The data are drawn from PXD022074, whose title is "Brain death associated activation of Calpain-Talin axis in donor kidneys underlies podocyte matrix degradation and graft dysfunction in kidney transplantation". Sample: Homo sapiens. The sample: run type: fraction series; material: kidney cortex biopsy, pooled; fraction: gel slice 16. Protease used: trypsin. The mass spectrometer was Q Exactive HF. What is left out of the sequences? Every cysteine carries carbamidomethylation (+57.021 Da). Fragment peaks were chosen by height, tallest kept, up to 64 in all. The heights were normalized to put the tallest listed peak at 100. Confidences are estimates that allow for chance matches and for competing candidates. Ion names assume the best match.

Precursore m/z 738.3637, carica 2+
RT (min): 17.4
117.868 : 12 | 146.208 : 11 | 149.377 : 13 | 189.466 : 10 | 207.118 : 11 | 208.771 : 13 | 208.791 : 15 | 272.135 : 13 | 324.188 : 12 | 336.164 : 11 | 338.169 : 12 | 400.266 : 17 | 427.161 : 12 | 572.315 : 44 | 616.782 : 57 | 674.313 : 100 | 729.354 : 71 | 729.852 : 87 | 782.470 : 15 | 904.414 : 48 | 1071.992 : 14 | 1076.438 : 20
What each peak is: b2 = 272.135, y3 = 400.266, y5 = 572.315, b12++ = 616.782, parent-H2O++ = 729.354, parent-NH3++ = 729.852, b9 = 904.414
Suggested sequence: RDSSGGTKDGDRPK, highly likely, 90%
Mods: none
Elemental formula: C57H98N22O24
Theoretical neutral mass: 1474.7124 Da
Error: +0.3 ppm
Share of listed intensity explained: 55%
Bond coverage: 4 of 13
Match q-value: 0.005
Protein match: 5'-AMP-activated protein kinase subunit beta-1 (PRKAB1, Q9Y478)
Organism: Homo sapiens
Measured neutral mass: 1474.713 Da
Order taken from the database: R1-D2, S3-D9, G10-D11, P13-K14